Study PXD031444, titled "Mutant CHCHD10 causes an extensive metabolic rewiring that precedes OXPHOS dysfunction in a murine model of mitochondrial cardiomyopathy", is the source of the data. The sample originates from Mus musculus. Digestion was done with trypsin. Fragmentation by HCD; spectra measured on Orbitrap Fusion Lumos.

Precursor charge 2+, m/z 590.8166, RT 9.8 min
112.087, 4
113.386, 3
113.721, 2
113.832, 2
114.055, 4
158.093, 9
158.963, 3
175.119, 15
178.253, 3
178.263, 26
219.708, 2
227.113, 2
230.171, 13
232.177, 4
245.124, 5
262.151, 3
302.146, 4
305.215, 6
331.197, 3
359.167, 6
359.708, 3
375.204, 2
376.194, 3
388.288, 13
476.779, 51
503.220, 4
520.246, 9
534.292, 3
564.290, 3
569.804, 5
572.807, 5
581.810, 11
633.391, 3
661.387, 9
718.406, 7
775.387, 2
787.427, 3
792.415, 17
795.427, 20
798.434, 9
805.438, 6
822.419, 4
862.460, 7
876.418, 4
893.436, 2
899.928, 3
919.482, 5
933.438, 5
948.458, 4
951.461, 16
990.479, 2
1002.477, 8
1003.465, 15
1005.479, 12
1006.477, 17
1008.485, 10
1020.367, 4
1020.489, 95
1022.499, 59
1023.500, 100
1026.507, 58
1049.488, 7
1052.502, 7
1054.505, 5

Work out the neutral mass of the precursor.
1179.619 Da, calculated as (m/z − 1.00728) × 2.

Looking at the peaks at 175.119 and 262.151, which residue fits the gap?
Gap 87.032: serine (S), residue mass 87.032.

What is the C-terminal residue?
Arginine, R.

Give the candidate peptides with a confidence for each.
(ac)-ADK(tmtpro)GSGGSR
Chance of being right: 99%

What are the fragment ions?
476.78 [y7++]; 175.12 [y1+]; 581.81 [precursor-H2O++]; 661.39 [b3+]; 520.25 [y6+]; 158.09 [y1-NH3+]; 718.41 [b4+]; 862.46 [b6+]; 805.44 [b5+]; 359.17 [y4-NH3+]; 305.22 [tag ion]; 919.48 [b7+]; 245.12 [y2-NH3+]; 114.06 [b1+]; 302.15 [y3-NH3+]; 503.22 [y6-NH3+]; 112.09 [imm R-NH3]; 376.19 [y4+]; 359.71 [b4++]; 262.15 [y2+]; 787.43 [b5-H2O+]; 534.29 [y8++]; 633.39 [a3+]

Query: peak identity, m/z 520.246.
The ion y6+ gives the peak at m/z 520.246; it corresponds to the last 6 residues (GSGGSR), charge 1+.

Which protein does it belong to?
Hsp70-binding protein 1 (Hspbp1, Q99P31), residues 2 to 10.